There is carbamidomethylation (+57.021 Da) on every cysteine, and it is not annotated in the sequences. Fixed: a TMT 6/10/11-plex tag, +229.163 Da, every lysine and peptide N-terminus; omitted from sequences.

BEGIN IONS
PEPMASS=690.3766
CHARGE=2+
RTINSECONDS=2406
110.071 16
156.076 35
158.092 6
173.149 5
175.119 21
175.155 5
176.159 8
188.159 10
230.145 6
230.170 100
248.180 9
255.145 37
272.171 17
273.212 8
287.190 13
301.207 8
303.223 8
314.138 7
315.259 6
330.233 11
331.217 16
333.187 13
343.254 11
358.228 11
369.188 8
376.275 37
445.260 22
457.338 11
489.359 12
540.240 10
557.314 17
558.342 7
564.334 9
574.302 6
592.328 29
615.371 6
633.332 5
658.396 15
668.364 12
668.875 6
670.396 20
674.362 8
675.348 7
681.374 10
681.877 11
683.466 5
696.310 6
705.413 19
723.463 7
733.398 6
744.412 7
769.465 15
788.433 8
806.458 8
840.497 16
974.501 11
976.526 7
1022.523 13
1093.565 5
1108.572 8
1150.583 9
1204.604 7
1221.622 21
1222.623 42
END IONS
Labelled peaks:
| m/z | ion |
|---|---|
| 158.092 | y1-NH3 |
| 175.119 | y1 |
| 230.170 | intact tag |
| 255.145 | y2-NH3 |
| 272.171 | y2 |
| 287.190 | b1 |
| 330.233 | a2 |
| 358.228 | b2 |
| 369.188 | y3-NH3 |
| 445.260 | b3 |
| 564.334 | a4 |
| 592.328 | b4 |
| 675.348 | y6 |
| 681.374 | prec-H2O²⁺ |
| 681.877 | prec-H2O²⁺+i |
| 705.413 | b5 |
| 788.433 | y7 |
| 806.458 | b6 |
| 976.526 | b8-H2O |
| 1022.523 | y9 |
| 1093.565 | y10 |
| 1108.572 | b9 |
Proposed peptide: GASFITSTNPR (confidence 0.99)
Molecular formula: C57[13C]4H99N16[15N]O19; Calculated mass: 1378.7408 Da; Error: -1.5 ppm; Explained intensity: 44%; Bonds covered: 8 of 10; Protein match: DNA ligase 3 (Lig3, P97386); Measured neutral mass: 1378.739 Da

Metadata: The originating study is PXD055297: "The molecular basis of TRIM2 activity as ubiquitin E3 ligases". Species listed for the study: Homo sapiens and Mus musculus. Recorded for this sample: method: TMT isobaric labelling, high pH reversed-phase fractionation, nanoLC-MS/MS DDA; fraction: fraction 11. The proteins had been digested by trypsin. Precursor fragmentation: HCD.